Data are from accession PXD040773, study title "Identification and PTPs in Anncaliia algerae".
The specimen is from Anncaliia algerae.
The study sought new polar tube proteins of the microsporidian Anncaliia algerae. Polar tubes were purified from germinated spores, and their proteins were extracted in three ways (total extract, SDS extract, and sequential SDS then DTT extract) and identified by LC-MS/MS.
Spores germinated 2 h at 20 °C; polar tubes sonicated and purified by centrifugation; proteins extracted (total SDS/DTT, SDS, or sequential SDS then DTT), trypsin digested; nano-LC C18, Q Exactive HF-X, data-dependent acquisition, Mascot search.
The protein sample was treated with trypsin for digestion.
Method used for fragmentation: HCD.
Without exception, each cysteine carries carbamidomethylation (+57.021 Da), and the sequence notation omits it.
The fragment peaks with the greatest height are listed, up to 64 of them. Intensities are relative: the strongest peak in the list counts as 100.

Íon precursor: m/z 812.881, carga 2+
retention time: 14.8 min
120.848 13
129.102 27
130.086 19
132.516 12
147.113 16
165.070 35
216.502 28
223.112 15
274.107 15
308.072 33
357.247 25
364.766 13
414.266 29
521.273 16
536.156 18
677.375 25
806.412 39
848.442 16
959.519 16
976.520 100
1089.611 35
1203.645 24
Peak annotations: y1 +K (147.113); y4 +PNY (521.273); y5 +R (677.375); y6 +E (806.412); y8 +GI (976.520); y9 +L (1089.611); y10 +N (1203.645); b2 +M[Oxidation]C (308.072); b4 +NN (536.156); y1-H2O (129.102); y1-NH3 (130.086)
Shortlist: {"M[Oxidation]CNNLGIERPNYK": 0.99}
PTMs: oxidation on M1; Elemental formula: C67H109N21O22S2; Bonds covered: 8 of 12; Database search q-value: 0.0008; From protein: Tubulin alpha chain (H312_02570, A0A059EZ94); Position in protein: 220-232; Species: Anncaliia algerae; Measured neutral mass: 1623.747 Da